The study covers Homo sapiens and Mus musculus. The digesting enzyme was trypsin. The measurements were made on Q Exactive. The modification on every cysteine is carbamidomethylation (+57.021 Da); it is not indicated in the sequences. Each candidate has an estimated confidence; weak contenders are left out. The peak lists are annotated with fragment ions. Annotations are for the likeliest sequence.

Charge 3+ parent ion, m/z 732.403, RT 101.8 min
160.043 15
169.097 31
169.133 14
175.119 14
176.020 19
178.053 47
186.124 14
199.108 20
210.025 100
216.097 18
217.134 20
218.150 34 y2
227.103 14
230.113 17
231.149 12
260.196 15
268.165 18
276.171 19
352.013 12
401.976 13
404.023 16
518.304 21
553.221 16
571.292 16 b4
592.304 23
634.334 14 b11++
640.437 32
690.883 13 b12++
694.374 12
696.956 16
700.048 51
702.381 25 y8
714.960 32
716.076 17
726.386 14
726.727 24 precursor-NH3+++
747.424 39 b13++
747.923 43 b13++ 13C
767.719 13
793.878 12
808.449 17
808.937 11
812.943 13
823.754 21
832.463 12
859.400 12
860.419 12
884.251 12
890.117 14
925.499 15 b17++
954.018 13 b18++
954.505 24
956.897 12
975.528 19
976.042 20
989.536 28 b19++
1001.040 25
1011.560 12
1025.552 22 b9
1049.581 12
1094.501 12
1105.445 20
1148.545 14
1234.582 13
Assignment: LWRDGRGALQNIIPASTGAAK
Estimated probability: 90%
Modifications: none
Molecular formula: C96H159N31O28
Bond coverage: 8 of 20
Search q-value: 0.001
Source protein: Glyceraldehyde-3-phosphate dehydrogenase (GAPDH, P04406)
Residues: 195-215
Residues whose order the peaks leave open: L1-D4, G5-L9, Q10-N11, P14-T17, A20-K21